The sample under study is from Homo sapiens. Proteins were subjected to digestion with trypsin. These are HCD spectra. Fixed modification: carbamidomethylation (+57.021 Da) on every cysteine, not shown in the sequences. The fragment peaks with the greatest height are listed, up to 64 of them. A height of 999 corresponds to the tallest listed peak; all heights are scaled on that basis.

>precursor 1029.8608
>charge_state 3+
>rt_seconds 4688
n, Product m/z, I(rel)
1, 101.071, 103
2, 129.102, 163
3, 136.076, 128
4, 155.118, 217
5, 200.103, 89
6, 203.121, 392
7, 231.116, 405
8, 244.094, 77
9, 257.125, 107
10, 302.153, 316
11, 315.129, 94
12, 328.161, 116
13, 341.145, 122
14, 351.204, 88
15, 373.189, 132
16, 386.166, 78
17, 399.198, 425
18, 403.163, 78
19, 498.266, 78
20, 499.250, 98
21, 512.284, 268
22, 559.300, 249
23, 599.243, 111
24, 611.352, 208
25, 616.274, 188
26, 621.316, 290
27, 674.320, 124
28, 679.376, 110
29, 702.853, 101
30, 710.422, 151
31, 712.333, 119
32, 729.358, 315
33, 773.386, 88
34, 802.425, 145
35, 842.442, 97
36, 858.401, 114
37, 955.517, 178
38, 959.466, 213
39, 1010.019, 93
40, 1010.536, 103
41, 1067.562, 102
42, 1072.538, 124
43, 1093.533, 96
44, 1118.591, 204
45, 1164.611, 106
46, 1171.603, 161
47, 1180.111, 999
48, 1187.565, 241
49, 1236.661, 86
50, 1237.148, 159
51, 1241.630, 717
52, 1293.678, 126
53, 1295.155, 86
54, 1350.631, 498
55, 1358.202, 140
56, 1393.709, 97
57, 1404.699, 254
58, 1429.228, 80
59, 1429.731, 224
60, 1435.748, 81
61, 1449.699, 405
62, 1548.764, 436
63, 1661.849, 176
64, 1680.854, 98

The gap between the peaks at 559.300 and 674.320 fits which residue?
The distance between the peaks is 115.020, which fits the residue mass of aspartate (D), 115.027.

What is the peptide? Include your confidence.
VMAAENIPENPLKYLYPNIDKDHAFGK
Assignment confidence: 99%

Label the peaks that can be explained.
1180.111 [y20 2+], 1241.630 [y11], 231.116 [b2], 203.121 [a2], 302.153 [b3], 729.358 [b7], 621.316 [y11 2+], 1404.699 [y12], 559.300 [y5], 1429.731 [y25 2+ isotope], 616.274 [b6], 129.102 [y1-H2O], 1171.603 [y20-NH3 2+], 802.425 [y7], 1358.202 [y23 2+], 373.189 [b4], 136.076 [Imm-Y], 1293.678 [y22 2+], 674.320 [y6], 341.145 [internal-PEN], 712.333 [b7-NH3], 599.243 [b6-NH3], 679.376 [internal-PENPLK], 702.853 [y12 2+], 1680.854 [y14], 842.442 [b15 2+], 1393.709 [y24 2+], 315.129 [internal-AEN], 1010.019 [y17 2+], 351.204 [y3], 1236.661 [y21 2+], 1429.228 [y25 2+], 386.166 [internal-AAEN], 403.163 [internal-MAAE], 244.094 [internal-EN]

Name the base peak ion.
Peak m/z 1180.111 -> y20 2+: the last 20 residues (PENPLKYLYPNIDKDHAFGK), charge 2+.

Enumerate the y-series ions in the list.
y3, y5, y6, y7, y11, y12, y14, y17, y20, y21, y22, y23, y24 and y25.

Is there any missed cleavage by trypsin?
2 missed: after K13 and K21.

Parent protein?
Signal transducer and activator of transcription 1-alpha/beta (STAT1, P42224), residues 653 to 679.